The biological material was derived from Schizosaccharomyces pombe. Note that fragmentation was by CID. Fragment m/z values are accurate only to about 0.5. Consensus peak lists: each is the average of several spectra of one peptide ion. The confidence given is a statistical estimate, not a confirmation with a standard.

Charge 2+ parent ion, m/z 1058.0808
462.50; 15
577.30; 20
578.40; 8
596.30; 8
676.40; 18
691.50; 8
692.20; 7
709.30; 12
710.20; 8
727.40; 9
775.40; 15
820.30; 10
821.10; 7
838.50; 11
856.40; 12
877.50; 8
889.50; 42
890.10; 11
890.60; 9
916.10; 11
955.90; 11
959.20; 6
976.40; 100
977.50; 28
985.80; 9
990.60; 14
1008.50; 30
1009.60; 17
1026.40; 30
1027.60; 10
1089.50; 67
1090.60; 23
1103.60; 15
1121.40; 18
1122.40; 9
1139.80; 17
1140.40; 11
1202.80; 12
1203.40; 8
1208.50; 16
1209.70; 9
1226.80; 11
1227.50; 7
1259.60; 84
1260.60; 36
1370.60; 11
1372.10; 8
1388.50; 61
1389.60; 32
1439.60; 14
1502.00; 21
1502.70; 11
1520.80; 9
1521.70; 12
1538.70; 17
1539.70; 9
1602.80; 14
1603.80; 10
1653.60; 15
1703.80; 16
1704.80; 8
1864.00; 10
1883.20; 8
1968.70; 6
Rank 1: LGQLTTIEGILSNVVDDLSK (prob. 0.99)
Calculated mass: 2114.1471 Da
Protein: Zinc finger chaperone zpr1 (zpr1, O13724)
Taxon: Schizosaccharomyces pombe
Order taken from the database: L1-L4, T6-I7, D17-S19
Fragment assignments:
mz,ion
976.40,y(9)
1259.60,y(12)
1089.50,y(10)
1388.50,y(13)
889.50,y(8)
1260.60,y(12)+i
1389.60,y(13)+i
1008.50,b(10)-H2O
1026.40,b(10)
977.50,y(9)+i
1090.60,y(10)+i
577.30,y(5)
676.40,y(6)
1538.70,b(15)
1139.80,b(11)
1009.60,b(10)-H2O+i
1208.50,b(12)-H2O
1703.80,y(16)
775.40,y(7)
1653.60,b(16)
1439.60,b(14)
1602.80,y(15)
1202.80,y(11)
856.40,b(8)
709.30,b(7)-H2O
1521.70,b(15)-NH3
1226.80,b(12)
1370.60,y(13)-H2O
838.50,b(8)-H2O
1603.80,y(15)+i
1027.60,b(10)+i
1864.00,b(18)-H2O
1539.70,b(15)+i
1209.70,b(12)-H2O+i
727.40,b(7)
1520.80,b(15)-H2O
578.40,y(5)+i
1704.80,y(16)+i
596.30,b(6)-H2O
959.20,y(9)-NH3
1968.70,b(19)